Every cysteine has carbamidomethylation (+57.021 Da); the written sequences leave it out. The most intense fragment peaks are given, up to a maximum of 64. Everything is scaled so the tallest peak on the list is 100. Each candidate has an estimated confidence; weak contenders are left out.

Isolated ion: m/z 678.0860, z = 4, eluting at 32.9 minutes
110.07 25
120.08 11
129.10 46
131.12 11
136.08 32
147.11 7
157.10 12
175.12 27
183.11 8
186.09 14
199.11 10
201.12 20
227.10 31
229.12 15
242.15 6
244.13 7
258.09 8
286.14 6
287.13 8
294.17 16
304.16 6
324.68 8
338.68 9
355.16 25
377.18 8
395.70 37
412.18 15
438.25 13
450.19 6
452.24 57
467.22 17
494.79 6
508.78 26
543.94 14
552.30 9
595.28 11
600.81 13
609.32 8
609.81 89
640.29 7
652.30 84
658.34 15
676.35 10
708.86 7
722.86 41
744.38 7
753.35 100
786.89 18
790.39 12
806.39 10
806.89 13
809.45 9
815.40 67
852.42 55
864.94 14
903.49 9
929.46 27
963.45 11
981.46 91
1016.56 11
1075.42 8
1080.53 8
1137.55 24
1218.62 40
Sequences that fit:
* HRQ[Deamidated]GPVNLLSDPEQGVEVTGQYER | probable, 95%
Modified residues: deamidation on Q3
Formula: C115H181N35O41
Mass error: -0.2 ppm
From protein: Inter-alpha-trypsin inhibitor heavy chain H4 (ITIH4, Q14624)
Protein positions: 752-775
Protein's organism: Homo sapiens
Peak labels: 110.07 immonium H, 129.10 int(GV-CO), 136.08 immonium Y, 157.10 int(GV), 175.12 y1, 183.11 int(LS-H2O), 186.09 int(QG), 199.11 int(PE-CO), 201.12 int(LS), 227.10 int(PE), 229.12 int(VE), 286.14 int(GVE), 287.13 y2-NH3, 294.17 b2, 304.16 y2, 338.68 b6++, 355.16 int(PEQ), 377.18 y6++, 395.70 b7++, 412.18 int(PEQG), 450.19 y3-NH3, 452.24 b8++, 467.22 y3, 508.78 b9++, 543.94 b15+++, 552.30 b10++, 595.28 y4, 600.81 b11-H2O++, 609.81 b11++, 640.29 int(PEQGVE), 652.30 y5, 658.34 b12++, 676.35 b6, 722.86 b13++, 753.35 y6, 786.89 b14++, 790.39 b7, 806.39 b15-H2O++, 806.89 b15-NH3++, 815.40 b15++, 852.42 y7, 864.94 b16++, 929.46 b17++, 963.45 y8-H2O, 981.46 y8, 1016.56 b9, 1080.53 y9, 1137.55 y10, 1218.62 b11

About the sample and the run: Sample: Homo sapiens. The sample: material: urine; clinical group: healthy; extract: protein fraction (ultrafiltration retentate, digested); fraction: fraction 7-9; method: LC-MS/MS, Q Exactive. Fragmentation used: HCD.